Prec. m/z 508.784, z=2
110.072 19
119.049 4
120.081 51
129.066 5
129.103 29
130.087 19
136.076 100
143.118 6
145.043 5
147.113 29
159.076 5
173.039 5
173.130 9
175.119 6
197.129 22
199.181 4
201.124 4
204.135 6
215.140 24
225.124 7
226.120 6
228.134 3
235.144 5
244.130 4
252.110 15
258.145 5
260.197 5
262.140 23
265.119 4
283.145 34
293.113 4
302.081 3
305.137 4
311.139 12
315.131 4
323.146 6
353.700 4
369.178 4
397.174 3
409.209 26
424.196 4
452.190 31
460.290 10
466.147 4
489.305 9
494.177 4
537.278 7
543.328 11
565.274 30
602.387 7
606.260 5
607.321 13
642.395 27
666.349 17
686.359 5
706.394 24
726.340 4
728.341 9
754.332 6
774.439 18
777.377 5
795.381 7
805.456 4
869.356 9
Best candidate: EIGDLTQLK (90%)
Modifications: none | Bond coverage: 5 of 8 | Protein: Ras suppressor protein 1 (rsu1, A0A8M9PGI2) | Residues: 182-190 | Protein's organism: Danio rerio
Peaks accounted for: 147.113 = y1; 260.197 = y2; 489.305 = y4; 602.387 = y5; 774.439 = y7; 129.103 = y1-H2O; 130.087 = y1-NH3; 225.124 = b2-H2O; 397.174 = b4-H2O; 215.140 = a2
Probable second peptide in the scan: HNAEIYESAVFDK/3 at m/z 508.24, with 252.110 = b2; 262.140 = y2; 323.146 = b3; 409.209 = y3; 452.190 = b4; 565.274 = b5; 666.349 = y6; 728.341 = b6

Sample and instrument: Derived from Danio rerio. The sample: material: gastrointestinal tract. The protein sample was treated with trypsin for digestion. Instrument = Q Exactive HF; fragmentation = HCD.